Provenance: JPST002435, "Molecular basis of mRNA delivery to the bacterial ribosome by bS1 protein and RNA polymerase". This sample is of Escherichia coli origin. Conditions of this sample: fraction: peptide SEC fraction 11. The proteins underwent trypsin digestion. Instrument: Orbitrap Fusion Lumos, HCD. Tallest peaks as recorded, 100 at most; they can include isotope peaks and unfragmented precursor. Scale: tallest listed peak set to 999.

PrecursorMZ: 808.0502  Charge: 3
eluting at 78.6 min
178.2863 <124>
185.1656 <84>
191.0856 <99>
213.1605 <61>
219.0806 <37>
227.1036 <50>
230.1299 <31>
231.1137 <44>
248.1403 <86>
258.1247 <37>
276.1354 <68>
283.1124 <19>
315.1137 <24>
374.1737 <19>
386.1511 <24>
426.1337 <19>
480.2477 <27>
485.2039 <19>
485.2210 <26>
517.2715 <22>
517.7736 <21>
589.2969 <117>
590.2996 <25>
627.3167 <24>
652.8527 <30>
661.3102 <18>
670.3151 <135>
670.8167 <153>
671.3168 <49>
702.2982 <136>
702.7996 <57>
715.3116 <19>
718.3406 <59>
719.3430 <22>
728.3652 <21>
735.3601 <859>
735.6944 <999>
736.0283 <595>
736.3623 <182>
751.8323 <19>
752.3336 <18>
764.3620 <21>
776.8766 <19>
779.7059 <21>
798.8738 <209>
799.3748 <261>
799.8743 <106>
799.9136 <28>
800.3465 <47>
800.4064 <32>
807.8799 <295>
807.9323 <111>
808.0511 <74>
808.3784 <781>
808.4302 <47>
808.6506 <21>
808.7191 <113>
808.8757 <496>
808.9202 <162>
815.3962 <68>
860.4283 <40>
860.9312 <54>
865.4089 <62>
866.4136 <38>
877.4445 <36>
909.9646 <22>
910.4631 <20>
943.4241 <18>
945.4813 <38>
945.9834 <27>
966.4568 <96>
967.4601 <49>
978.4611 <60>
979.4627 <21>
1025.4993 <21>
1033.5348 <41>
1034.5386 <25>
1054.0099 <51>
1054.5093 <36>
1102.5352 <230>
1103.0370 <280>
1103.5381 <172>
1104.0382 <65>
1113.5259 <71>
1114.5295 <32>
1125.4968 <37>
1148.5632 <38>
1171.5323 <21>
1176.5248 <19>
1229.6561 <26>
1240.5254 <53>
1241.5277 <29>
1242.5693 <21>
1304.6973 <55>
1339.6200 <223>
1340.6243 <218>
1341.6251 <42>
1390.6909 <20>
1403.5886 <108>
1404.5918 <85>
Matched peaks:
764.36: y6+
877.44: y7+ +L
1033.53: y9+ +GV
517.27: y9++
1148.56: y10+ +D
1390.69: y12+ +EI
860.43: y15++ +TEV
909.96: y16++ +V
945.48: y17++ +A
1025.50: y18++ +C[Carbamidomethyl]
1054.01: y19++ +G
1102.54: y20++ +P
735.36: y20+++
219.08: b2+ +SM
480.25: y4-H2O+
374.17: y6-NH3++
191.09: a2+
808.05: prec+++
517.77: y9++ M+1
735.69: y20+++ M+1
736.03: y20+++ M+2
736.36: y20+++ M+3
860.93: y15++ M+1
910.46: y16++ M+1
945.98: y17++ M+1
1034.54: y9+ M+1
1054.51: y19++ M+1
1103.04: y20++ M+1
1103.54: y20++ M+2
1104.04: y20++ M+3
Matches:
1) SMPGC[Carbamidomethyl]AVTEVEIDGVLHEYSTK | 99%
Molecular formula: C103H164N26O37S2
Calculated mass: 2421.1192 Da
Precursor error: +3.9 ppm
Intensity explained: 42%
Taxon: Escherichia coli
Observed mass: 2421.129 Da
Stretches of unproven order: S1-M2, T8-V10, E11-I12, G14-V15, H17-K22